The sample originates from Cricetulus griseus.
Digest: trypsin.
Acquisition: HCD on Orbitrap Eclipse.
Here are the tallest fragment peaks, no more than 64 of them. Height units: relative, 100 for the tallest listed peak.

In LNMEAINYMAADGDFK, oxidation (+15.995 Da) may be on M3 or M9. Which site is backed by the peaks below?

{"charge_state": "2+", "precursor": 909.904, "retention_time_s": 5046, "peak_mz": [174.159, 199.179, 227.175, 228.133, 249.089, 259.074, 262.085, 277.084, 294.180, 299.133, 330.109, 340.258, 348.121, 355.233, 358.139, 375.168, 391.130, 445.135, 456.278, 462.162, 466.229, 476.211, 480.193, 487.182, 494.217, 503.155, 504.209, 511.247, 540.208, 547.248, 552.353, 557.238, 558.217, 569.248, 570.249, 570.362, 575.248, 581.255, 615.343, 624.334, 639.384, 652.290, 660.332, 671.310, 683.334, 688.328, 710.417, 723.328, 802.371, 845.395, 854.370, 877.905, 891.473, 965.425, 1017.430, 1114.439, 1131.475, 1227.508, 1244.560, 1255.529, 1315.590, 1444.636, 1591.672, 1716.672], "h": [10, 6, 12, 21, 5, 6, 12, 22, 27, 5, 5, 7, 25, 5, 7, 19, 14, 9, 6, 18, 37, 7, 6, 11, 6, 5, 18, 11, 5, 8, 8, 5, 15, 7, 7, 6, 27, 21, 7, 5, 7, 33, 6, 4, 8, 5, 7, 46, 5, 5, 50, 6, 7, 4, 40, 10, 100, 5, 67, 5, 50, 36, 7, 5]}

The evidence from y8 at 854.370, y10 at 1131.475 and y11 at 1244.560 fits M3 and not M9. The site of modification is M3; the peptide is LNM[+15.9949]EAINYMAADGDFK.

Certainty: confident, 99%
Identified fragments: 228.13: b2, 249.09: int M[+15.9949]E-CO, 259.07: int M[+15.9949]E-H2O, 262.09: int NM[+15.9949], 277.08: int M[+15.9949]E, 294.18: y2, 330.11: int M[+15.9949]EA-H2O, 348.12: int M[+15.9949]EA, 358.14: b3-NH3, 375.17: b3, 462.16: int NM[+15.9949]EA, 466.23: y4, 480.19: int NYMA, 487.18: b4-NH3, 504.21: b4, 511.25: b5-CH4SO, 547.25: a5, 557.24: b5-H2O, 558.22: b5-NH3, 575.25: b5, 581.26: y5, 624.33: b6-CH4SO, 652.29: y6, 660.33: a6, 671.31: b6-NH3, 688.33: b6, 723.33: y7, 802.37: b7, 854.37: y8, 877.91: p-CH4SO++, 1017.43: y9, 1114.44: y10-NH3, 1131.48: y10, 1244.56: y11, 1315.59: y12, 1444.64: y13, 1591.67: y14